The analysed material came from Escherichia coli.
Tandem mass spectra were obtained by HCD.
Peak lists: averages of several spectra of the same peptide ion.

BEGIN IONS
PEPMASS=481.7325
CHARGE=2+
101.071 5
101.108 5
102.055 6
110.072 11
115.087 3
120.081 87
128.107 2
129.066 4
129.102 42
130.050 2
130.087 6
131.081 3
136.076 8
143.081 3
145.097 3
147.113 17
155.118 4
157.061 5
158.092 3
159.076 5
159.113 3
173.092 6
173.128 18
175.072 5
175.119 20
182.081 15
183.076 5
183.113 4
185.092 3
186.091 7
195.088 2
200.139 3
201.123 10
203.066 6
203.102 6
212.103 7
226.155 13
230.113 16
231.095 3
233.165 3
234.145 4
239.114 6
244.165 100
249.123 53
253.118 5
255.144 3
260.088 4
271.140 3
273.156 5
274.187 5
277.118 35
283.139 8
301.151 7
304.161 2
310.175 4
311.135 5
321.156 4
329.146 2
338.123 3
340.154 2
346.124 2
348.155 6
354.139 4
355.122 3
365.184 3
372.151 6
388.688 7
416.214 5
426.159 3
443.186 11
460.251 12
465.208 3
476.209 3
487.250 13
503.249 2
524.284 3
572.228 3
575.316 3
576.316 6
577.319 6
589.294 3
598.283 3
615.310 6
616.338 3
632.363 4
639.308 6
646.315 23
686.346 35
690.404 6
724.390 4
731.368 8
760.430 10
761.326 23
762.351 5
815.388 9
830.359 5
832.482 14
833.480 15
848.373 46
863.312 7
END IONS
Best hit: FEAQAGDPK (prob. 99%)
Modified residues: none; Elemental formula: C42H63N11O15; Monoisotopic mass: 961.4505 Da; Stretches of unproven order: G6-D7
Assignments:
101.071 → Imm-Q
101.108 → Imm-K
102.055 → Imm-E
120.081 → Imm-F
129.102 → y1-H2O
130.087 → y1-NH3
147.113 → y1
226.155 → y2-H2O
244.165 → y2
249.123 → a2
271.140 → int AQA
277.118 → b2
311.135 → int EAQ-H2O
329.146 → int EAQ
348.155 → b3
372.151 → int QAGD
416.214 → y4
476.209 → b4
487.250 → y5
598.283 → y6-NH3
615.310 → y6
686.346 → y7
815.388 → y8